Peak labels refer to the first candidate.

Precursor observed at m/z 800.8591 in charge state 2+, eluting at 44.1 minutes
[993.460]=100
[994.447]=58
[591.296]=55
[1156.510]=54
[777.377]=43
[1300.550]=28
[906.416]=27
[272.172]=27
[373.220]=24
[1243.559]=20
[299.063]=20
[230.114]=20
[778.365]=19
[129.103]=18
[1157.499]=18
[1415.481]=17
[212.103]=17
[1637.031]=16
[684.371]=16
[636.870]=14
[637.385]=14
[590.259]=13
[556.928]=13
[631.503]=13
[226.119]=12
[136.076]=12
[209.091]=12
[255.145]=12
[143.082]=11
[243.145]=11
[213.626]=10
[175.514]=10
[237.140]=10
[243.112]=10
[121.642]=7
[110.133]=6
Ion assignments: y2 +PR at 272.17 | y3 +T at 373.22 | y5 +SM at 591.30 | y6 +W at 777.38 | y7 +E at 906.42 | y8 +S at 993.46 | y9 +Y at 1156.51 | y10 +S at 1243.56 | y11 +G at 1300.55 | b2 +AA at 143.08 | b3 +S at 230.11 | y2-NH3 at 255.15 | b3-H2O at 212.10 | b7-H2O at 590.26 | imm. Y at 136.08
Leading candidate: AASAGSYSEWSMTPR
Certainty: 99%
Mods: none | Molecular formula: C68H101N19O24S | Monoisotopic mass: 1599.6988 Da | Intensity explained: 59% | Cleavages seen: 11 of 14 | Protein's organism: Homo sapiens

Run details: The sample is from Homo sapiens. The digesting enzyme was trypsin. Peptides were fragmented with HCD.